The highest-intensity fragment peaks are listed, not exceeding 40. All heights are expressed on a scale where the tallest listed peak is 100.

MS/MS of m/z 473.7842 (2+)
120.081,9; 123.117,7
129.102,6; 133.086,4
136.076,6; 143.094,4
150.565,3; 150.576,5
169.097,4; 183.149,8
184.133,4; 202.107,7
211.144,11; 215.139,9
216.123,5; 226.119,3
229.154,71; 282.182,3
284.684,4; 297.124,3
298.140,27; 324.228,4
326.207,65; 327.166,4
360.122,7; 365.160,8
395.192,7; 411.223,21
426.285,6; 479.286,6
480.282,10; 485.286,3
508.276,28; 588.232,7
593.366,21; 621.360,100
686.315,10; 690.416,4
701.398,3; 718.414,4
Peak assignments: 229.15 y2 +PL, 326.21 y3 +P, 211.14 b2 +LP, 282.18 b3 +A, 411.22 b4 +E, 508.28 b5 +P, 621.36 b6 +L, 718.41 b7 +P, 183.15 a2, 480.28 a5, 593.37 a6, 690.42 a7, 169.10 internal-PA, 298.14 internal-PAE, 395.19 internal-PAEP
Candidate sequences: {"LPAEPLPPL": "90%", "PALPELPLP": "5%"}
The evidence is split between these peptides.
PTMs: none; Precursor error: +0.3 ppm; Backbone bonds with an ion: 6 of 8; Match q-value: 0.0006; Taxon: Homo sapiens; Stretches of unproven order: L1-P2, P8-L9

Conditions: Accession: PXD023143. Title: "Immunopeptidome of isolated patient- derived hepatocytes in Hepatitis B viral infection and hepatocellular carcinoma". The sample originates from Homo sapiens. Sample conditions: extract: HLA-I bound peptides (immunoprecipitation). Proteolytic digestion was not part of the sample preparation. The measurements used Orbitrap Fusion Lumos as the mass spectrometer and HCD for fragmentation.